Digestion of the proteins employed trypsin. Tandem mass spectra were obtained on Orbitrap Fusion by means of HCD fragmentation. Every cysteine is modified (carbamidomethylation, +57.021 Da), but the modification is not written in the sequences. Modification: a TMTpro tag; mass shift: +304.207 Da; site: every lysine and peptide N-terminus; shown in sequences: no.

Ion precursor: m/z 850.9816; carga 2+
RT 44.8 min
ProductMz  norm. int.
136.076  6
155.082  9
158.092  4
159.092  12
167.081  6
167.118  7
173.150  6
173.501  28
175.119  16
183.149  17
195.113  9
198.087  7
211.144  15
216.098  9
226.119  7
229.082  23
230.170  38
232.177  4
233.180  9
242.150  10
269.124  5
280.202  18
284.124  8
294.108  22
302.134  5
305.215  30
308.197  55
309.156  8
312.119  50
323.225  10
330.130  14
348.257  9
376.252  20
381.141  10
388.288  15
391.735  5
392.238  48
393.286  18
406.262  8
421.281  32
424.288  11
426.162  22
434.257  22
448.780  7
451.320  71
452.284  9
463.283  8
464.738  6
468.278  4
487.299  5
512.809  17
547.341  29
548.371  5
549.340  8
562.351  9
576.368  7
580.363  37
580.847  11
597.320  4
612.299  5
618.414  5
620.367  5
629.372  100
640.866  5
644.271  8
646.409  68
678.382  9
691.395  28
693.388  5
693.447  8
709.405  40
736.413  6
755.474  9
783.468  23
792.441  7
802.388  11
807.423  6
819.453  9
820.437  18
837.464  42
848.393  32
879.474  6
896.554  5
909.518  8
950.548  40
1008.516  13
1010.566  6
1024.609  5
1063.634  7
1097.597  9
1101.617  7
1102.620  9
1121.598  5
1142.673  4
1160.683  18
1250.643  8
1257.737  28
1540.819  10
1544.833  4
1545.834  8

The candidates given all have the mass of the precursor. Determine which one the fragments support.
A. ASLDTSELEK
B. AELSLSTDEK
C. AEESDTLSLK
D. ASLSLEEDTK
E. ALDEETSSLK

Best fit: A

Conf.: 99%
Marked peaks: 451.320 -> y1 +K, 580.363 -> y2 +E, 693.447 -> y3 +L, 909.518 -> y5 +SE, 1010.566 -> y6 +T, 376.252 -> b1 +A, 463.283 -> b2 +S, 576.368 -> b3 +L, 691.395 -> b4 +D, 792.441 -> b5 +T, 879.474 -> b6 +S, 1008.516 -> b7 +E, 1121.598 -> b8 +L, 1250.643 -> b9 +E, 562.351 -> y2-H2O, 348.257 -> a1, 548.371 -> a3, 305.215 -> tag ion